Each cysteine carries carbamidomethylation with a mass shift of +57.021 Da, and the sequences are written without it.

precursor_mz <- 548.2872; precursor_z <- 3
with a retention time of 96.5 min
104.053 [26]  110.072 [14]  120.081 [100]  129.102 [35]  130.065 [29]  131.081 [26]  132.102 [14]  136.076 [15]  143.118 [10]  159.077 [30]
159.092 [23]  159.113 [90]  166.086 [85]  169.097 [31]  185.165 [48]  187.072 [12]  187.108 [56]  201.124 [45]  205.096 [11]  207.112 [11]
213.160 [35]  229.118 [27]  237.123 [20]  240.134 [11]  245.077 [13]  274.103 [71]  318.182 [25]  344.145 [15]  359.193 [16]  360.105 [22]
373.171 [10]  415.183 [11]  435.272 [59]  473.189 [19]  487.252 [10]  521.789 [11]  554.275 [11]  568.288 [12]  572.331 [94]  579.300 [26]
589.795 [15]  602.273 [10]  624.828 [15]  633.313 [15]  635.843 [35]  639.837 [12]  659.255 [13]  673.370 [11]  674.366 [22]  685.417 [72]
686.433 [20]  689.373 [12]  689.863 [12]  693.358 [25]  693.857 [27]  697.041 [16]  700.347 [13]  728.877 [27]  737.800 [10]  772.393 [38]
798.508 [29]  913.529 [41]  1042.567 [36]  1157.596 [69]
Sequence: VSADIDEDIIHRIF, high
Modified residues: none; Molecular formula: C73H115N19O24; Precursor mass error: +2.1 ppm; Matched intensity: 68%; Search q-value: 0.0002; Observed mass: 1641.840 Da
Assignments: 110.072 Imm-H, 120.081 Imm-F, 131.081 int. SA-28, 159.077 int. SA, 159.113 a(2), 166.086 y(1), 169.097 b(2)-18, 187.072 int. AD, 187.108 b(2), 201.124 int. DI-28, 229.118 int. DI, 240.134 b(3)-18, 245.077 int. DE, 274.103 int. SAD, 344.145 int. DID, 360.105 int. DED, 373.171 b(4), 415.183 int. ADID, 435.272 y(3), 473.189 int. DIDE, 521.789 y(8)(2+), 572.331 y(4), 579.300 y(9)(2+), 635.843 y(10)(2+), 685.417 y(5), 693.358 y(11)(2+), 693.857 y(11)(2+) M+1, 728.877 y(12)(2+), 772.393 y(13)(2+), 913.529 y(7), 1042.567 y(8), 1157.596 y(9)

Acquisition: Taxonomy: Homo sapiens. Conditions of this sample: material: prefrontal cortex, sarkosyl-insoluble filament extract; clinical group: FTLD-TDP type C; extract: sarkosyl-insoluble, chymotrypsin digest; fraction: 3. Digest: chymotrypsin. Measured on Q Exactive Plus (HCD).